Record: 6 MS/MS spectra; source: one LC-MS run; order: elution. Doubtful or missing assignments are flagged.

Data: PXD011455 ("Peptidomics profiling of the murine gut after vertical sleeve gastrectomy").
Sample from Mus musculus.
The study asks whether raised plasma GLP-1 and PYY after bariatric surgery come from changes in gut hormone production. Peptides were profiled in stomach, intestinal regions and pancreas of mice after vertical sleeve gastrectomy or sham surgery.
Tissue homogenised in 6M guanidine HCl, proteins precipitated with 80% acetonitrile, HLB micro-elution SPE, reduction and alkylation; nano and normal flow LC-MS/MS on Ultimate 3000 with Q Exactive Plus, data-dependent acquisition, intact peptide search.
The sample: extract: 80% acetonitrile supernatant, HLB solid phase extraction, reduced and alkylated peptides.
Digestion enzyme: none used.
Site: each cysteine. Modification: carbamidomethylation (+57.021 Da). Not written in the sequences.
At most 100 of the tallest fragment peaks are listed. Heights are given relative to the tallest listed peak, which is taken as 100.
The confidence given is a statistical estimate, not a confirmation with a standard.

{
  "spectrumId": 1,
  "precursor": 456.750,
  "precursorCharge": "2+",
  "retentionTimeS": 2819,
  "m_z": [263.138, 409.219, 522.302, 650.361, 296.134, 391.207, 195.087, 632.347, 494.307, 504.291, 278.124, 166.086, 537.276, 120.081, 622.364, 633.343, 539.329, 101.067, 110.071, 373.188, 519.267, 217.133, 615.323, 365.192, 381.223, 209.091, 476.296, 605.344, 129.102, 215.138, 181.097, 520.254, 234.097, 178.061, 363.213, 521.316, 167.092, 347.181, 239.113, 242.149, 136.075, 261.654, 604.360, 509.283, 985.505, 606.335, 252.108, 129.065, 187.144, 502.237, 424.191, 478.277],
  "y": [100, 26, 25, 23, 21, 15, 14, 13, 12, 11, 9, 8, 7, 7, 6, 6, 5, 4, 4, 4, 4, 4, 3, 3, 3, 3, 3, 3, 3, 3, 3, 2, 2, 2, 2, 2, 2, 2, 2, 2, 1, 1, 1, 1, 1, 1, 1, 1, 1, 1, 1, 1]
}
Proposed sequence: GHTLIQPF
Estimated confidence: 0.90
Other candidates: n/a
Fragment assignments: {"y2": 263.14, "b4": 409.22, "b5": 522.30, "b6": 650.36, "b3": 296.13, "b4-H2O": 391.21, "b2": 195.09, "b6-H2O": 632.35, "a5": 494.31, "b3-H2O": 278.12, "y1": 166.09, "imm F": 120.08, "a6": 622.36, "imm H": 110.07, "y3-H2O": 373.19, "a4": 381.22, "int. TL": 215.14, "a2": 167.09, "int. HT": 239.11, "int. IQ": 242.15, "b5++": 261.65, "int. TL-CO": 187.14}

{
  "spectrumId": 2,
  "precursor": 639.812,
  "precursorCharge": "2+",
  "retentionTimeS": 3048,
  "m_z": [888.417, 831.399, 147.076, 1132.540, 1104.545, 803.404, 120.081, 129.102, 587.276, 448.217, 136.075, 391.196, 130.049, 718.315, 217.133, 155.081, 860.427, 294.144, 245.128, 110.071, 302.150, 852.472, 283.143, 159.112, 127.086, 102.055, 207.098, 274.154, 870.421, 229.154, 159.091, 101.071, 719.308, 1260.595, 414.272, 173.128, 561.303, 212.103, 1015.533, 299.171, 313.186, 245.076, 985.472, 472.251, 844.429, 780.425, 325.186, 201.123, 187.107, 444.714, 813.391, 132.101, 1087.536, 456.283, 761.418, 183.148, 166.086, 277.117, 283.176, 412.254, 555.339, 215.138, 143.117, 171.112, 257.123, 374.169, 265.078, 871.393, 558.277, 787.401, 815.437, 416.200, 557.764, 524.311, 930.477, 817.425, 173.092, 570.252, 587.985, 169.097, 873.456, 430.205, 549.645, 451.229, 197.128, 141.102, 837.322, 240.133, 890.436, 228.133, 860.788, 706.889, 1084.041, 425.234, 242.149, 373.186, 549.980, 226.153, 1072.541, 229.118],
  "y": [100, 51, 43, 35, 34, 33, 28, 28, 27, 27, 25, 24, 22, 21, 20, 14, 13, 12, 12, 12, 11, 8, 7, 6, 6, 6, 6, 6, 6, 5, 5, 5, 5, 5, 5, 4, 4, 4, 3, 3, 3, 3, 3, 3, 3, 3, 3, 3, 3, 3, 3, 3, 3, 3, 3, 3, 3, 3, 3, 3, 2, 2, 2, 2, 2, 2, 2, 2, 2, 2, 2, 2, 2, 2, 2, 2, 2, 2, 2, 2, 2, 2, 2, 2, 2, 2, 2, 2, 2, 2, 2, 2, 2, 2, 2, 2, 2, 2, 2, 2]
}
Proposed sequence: RVSEDMLGPFQ
Estimated confidence: 0.98
Other candidates: n/a
Fragment assignments: {"b8": 888.42, "b7": 831.40, "y1": 147.08, "b10": 1132.54, "a10": 1104.55, "a7": 803.40, "imm F": 120.08, "b5": 587.28, "y4": 448.22, "y3": 391.20, "y1-NH3": 130.05, "b6": 718.32, "int. PF-CO": 217.13, "int. GP": 155.08, "a8": 860.43, "y2": 294.14, "int. PF": 245.13, "int. MLG": 302.15, "int. VS-CO": 159.11, "int. GP-CO": 127.09, "imm E": 102.06, "imm Q": 101.07, "y5": 561.30, "int. ED": 245.08, "b9": 985.47, "b4": 472.25, "int. VS": 187.11, "b8++": 444.71, "b7-H2O": 813.39, "y2-NH3": 277.12, "int. LG-CO": 143.12, "int. LG": 171.11, "y3-NH3": 374.17, "b8-NH3": 871.39, "b7++": 416.20, "b10-H2O++": 557.76, "b5-NH3": 570.25, "int. VS-H2O": 169.10, "y4-H2O": 430.21, "y3-H2O": 373.19}

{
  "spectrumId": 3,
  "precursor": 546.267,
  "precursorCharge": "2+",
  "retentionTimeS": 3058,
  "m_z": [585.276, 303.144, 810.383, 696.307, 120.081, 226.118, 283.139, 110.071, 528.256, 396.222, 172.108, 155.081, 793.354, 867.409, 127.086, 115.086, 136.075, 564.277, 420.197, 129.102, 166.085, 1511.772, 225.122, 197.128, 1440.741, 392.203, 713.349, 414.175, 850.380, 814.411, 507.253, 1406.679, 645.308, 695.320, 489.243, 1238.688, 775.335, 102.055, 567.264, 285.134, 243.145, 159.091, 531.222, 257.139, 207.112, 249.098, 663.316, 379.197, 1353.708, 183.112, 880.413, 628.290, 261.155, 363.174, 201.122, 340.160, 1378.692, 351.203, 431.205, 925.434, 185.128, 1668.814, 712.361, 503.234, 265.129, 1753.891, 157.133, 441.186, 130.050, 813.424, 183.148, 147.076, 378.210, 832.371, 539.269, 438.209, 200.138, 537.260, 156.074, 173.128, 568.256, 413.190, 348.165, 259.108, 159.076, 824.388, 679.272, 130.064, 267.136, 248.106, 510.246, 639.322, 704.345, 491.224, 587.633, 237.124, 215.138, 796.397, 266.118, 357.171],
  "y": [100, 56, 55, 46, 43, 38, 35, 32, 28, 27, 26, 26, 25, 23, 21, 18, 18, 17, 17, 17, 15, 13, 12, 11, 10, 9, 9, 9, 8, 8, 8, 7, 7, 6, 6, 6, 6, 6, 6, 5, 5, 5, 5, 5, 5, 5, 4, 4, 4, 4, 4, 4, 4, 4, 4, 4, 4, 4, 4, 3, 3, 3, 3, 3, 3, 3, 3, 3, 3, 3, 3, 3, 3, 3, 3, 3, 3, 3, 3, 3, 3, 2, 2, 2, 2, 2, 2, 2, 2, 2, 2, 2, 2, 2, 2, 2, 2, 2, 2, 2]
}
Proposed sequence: [Gln->pyro-Glu]-QLGPQGPQHF
Estimated confidence: 0.99
Other candidates: n/a
Fragment assignments: {"y5": 585.28, "y2": 303.14, "y7": 810.38, "y6-NH3": 696.31, "imm F": 120.08, "int. PQ": 226.12, "int. GPQ": 283.14, "imm H": 110.07, "y4": 528.26, "int. LGPQ": 396.22, "int. GP": 155.08, "y7-NH3": 793.35, "y8": 867.41, "int. GP-CO": 127.09, "b6": 564.28, "int. GPQH": 420.20, "y1": 166.09, "b2": 225.12, "a2": 197.13, "y3-NH3": 414.18, "y8-NH3": 850.38, "b5": 507.25, "int. PQGPQH": 645.31, "b5-H2O": 489.24, "y2-H2O": 285.13, "b2-H2O": 207.11, "b4": 379.20, "int. PQH": 363.17, "int. GPQG": 340.16, "a4": 351.20, "y3": 431.21, "precursor-H2O++": 537.26, "y5-NH3": 568.26, "y3-H2O": 413.19, "y4-H2O": 510.25, "y6++": 357.17}

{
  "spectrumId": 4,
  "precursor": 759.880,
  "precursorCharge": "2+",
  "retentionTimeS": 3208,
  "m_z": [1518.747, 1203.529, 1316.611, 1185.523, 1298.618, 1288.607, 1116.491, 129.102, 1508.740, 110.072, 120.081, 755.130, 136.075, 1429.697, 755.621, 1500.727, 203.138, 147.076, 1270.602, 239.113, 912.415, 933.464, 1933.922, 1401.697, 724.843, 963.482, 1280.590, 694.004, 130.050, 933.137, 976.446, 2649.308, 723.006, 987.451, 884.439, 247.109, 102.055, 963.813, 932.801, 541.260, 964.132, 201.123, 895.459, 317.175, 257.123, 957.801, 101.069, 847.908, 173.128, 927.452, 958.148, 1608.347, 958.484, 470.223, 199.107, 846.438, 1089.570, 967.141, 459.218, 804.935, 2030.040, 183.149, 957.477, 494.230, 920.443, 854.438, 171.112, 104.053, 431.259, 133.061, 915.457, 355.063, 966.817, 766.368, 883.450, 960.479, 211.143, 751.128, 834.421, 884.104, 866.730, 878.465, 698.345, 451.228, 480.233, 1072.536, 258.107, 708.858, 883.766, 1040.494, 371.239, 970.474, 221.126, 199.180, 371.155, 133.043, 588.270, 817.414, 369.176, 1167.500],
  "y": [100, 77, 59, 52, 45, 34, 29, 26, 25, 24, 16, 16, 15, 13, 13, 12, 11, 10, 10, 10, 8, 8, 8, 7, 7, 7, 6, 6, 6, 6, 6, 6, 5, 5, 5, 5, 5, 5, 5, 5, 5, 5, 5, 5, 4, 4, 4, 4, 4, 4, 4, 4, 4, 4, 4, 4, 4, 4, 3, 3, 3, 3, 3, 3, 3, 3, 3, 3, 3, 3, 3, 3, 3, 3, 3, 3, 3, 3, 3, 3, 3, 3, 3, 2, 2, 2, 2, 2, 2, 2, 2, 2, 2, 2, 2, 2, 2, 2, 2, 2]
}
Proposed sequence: PTETERCIESLIA
Estimated confidence: 0.80
Other candidates: n/a
Fragment assignments: {"precursor": 1518.75, "b10": 1203.53, "b11": 1316.61, "b10-H2O": 1185.52, "b9": 1116.49, "b12": 1429.70, "y2": 203.14, "a12": 1401.70, "b8": 987.45, "imm E": 102.06, "b2": 199.11, "b8++": 494.23, "a2": 171.11, "y9-H2O": 1072.54, "imm C(cam)": 133.04}

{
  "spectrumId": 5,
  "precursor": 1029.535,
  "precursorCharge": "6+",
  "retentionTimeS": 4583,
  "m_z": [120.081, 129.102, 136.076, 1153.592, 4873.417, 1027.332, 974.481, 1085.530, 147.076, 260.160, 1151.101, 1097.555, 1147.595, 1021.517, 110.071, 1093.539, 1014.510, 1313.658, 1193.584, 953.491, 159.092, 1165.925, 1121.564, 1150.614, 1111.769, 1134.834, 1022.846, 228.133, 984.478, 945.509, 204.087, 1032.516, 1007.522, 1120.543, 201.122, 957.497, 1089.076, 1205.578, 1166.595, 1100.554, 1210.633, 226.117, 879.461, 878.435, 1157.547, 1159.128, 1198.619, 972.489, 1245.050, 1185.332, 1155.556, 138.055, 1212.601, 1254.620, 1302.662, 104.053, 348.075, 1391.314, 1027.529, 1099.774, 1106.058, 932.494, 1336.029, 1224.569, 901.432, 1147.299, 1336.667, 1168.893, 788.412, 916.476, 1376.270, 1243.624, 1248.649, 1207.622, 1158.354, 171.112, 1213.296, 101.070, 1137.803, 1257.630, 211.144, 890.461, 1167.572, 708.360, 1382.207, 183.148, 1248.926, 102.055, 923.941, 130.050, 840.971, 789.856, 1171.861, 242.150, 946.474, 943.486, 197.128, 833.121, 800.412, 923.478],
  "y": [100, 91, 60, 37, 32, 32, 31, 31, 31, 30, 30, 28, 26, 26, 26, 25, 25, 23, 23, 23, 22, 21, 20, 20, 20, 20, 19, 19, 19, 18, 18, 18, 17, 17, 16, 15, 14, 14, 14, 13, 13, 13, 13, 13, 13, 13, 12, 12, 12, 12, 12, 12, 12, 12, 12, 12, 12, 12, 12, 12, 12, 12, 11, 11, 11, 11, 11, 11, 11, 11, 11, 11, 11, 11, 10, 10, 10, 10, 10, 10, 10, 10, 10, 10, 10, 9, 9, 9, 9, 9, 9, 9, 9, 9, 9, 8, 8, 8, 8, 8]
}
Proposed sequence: no reliable match

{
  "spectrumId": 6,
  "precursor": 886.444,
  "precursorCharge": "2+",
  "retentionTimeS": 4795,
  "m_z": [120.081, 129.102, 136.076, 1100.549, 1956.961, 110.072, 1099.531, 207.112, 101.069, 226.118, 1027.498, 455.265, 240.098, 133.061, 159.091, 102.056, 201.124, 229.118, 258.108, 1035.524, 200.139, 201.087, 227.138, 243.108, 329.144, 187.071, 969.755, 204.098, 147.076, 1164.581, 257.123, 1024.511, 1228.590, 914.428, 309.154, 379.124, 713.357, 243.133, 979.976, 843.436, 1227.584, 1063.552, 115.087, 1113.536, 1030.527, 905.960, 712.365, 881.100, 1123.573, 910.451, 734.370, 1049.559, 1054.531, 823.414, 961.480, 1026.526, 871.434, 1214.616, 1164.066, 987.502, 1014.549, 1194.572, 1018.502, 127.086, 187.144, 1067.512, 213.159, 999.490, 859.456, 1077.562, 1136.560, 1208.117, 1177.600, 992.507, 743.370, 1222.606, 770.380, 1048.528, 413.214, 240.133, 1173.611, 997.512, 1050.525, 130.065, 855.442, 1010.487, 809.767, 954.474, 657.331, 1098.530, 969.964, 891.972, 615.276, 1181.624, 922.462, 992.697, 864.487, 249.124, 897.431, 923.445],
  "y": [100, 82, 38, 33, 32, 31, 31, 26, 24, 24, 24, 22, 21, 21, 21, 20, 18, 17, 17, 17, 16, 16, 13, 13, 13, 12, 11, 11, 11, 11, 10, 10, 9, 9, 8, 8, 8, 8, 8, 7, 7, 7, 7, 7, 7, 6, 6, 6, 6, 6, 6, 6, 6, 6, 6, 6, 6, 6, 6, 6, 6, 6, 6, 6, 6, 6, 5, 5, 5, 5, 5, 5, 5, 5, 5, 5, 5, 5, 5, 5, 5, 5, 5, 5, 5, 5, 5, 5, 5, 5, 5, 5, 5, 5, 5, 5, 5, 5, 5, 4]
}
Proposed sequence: NQGLAEVSDIAEQVLDA
Estimated confidence: 0.75
Other candidates: n/a
Fragment assignments: {"imm Q": 101.07, "b10": 1027.50, "imm E": 102.06, "b2": 243.11, "y2-H2O": 187.07, "b12 isotope": 1228.59, "b9": 914.43, "b12": 1227.58, "b7": 712.37, "b4": 413.21, "b10-NH3": 1010.49, "b11": 1098.53}